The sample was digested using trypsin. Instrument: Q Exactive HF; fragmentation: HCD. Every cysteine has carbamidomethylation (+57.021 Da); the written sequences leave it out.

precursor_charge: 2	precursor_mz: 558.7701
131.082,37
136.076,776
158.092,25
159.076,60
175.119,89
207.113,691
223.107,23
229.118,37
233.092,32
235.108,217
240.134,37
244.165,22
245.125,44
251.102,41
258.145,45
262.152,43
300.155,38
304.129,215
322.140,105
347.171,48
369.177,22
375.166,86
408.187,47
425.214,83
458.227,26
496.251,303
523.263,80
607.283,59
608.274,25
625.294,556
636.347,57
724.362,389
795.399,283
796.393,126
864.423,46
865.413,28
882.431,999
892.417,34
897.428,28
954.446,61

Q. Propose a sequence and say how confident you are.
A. AYSAVEAYSR
Probability: 0.99

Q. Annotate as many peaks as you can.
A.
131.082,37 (int(SA-CO))
136.076,776 (Imm-Y)
158.092,25 (y1-NH3+)
159.076,60 (int(SA))
175.119,89 (y1+)
207.113,691 (a2+)
223.107,23 (int(YS-CO))
229.118,37 (int(VE))
233.092,32 (int(YS-H2O))
235.108,217 (b2+)
240.134,37 (int(SAV-H2O))
244.165,22 (unassigned)
245.125,44 (y2-NH3+)
251.102,41 (int(YS))
258.145,45 (int(SAV))
262.152,43 (y2+)
300.155,38 (int(AVE))
304.129,215 (b3-H2O+)
322.140,105 (b3+)
347.171,48 (unassigned)
369.177,22 (unassigned)
375.166,86 (b4-H2O+)
408.187,47 (y3-NH3+)
425.214,83 (y3+)
458.227,26 (unassigned)
496.251,303 (y4+)
523.263,80 (unassigned)
607.283,59 (y5-H2O+)
608.274,25 (unassigned)
625.294,556 (y5+)
636.347,57 (unassigned)
724.362,389 (y6+)
795.399,283 (y7+)
796.393,126 (unassigned)
864.423,46 (y8-H2O+)
865.413,28 (y8-NH3+)
882.431,999 (y8+)
892.417,34 (unassigned)
897.428,28 (unassigned)
954.446,61 (unassigned)

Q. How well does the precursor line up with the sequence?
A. The error is +0.8 ppm relative to the theoretical m/z of 558.7696.

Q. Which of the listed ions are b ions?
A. b2 and b3.

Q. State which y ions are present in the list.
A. y1, y2, y3, y4, y5, y6, y7 and y8.